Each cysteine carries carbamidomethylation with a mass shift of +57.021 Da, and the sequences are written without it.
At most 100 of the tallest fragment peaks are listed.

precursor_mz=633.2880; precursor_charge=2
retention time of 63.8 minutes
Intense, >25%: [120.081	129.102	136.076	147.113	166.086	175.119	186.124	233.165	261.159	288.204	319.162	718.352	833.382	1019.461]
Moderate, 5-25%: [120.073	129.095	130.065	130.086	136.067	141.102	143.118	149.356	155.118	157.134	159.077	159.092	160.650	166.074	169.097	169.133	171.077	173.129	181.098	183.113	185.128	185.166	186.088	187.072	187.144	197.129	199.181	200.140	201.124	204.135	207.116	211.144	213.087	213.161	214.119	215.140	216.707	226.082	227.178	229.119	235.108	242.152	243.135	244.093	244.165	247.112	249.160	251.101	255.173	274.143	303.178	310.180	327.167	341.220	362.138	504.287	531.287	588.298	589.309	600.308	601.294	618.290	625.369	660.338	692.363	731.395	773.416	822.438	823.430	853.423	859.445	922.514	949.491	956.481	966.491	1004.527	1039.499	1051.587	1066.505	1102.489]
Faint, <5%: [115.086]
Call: VM[Oxidation]WDEWDLR
Confidence: very high
Not ruled out: none
PTMs: oxidation on M2 | Chemical formula: C57H80N14O17S | Calculated monoisotopic mass: 1264.5547 Da | Precursor error: +5.4 ppm | Backbone bonds with an ion: 6 of 8 | Observed mass: 1264.561 Da
Identified fragments: 1019.461 [y7], 288.204 [y2], 175.119 [y1], 833.382 [y6], 718.352 [y5], 247.112 [b2], 159.092 [Imm-W], 589.309 [y4], 183.113 [b2-CH4SO]

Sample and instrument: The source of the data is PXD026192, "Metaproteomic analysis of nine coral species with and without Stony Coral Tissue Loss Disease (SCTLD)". Sample details: organism: Diploria labyrinthiformis; material: coral nubbin (tissue with skeleton). Protease for the digest: trypsin. The mass spectrometer used for acquisition was Orbitrap Fusion Lumos.